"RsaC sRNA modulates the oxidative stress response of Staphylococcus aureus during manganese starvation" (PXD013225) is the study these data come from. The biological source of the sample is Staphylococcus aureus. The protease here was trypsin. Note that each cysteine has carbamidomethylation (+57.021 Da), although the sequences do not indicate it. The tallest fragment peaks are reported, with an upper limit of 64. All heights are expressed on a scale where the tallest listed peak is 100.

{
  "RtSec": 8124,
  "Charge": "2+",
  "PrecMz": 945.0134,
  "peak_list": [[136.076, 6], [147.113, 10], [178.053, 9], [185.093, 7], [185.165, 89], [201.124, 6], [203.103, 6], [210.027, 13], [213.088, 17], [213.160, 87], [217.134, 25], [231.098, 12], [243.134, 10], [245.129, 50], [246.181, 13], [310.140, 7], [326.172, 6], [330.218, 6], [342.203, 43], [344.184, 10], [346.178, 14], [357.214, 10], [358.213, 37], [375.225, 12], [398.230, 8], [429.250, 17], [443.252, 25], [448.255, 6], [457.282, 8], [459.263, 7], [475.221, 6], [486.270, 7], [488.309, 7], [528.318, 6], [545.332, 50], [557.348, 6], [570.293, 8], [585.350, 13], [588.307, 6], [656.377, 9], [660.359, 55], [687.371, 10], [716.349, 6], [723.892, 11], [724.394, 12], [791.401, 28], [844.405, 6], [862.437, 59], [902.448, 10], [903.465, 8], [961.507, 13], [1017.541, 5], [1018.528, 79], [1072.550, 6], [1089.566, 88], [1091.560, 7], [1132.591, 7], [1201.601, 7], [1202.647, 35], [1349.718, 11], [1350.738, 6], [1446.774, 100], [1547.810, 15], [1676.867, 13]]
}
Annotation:
y1 147.113
a2 185.165
int(ET-CO) 203.103
int(ET-H2O) 213.088
b2 213.160
int(PF-CO) 217.134
int(ET) 231.098
int(IE) 243.134
int(PF) 245.129
y2 246.181
int(IET-H2O) 326.172
b3 342.203
int(IET) 344.184
int(TPF) 346.178
y3-H2O 357.214
int(PFI) 358.213
y3 375.225
int(PFIA) 429.250
b4 443.252
int(TPFI) 459.263
int(ETPF) 475.221
int(PFIAG) 486.270
y4 488.309
y5 545.332
y6 660.359
b6 687.371
y14 2+ 723.892
y14 2+ isotope 724.394
y7 791.401
y8 862.437
y9 961.507
y10 1018.528
y11 1089.566
y12 1202.647
y13 1349.718
y14 1446.774
y15 1547.810
y16 1676.867
Putative IDs:
  VIETPFIAGVAMN(deam)GIEVK	near certain, 99%
PTMs: deamidation on N13 | Bonds covered: 16 of 17 | Protein match: Flotillin-like protein FloA (floA, Q99TS3) | Protein positions: 130-147 | Residues whose order the peaks leave open: V1-I2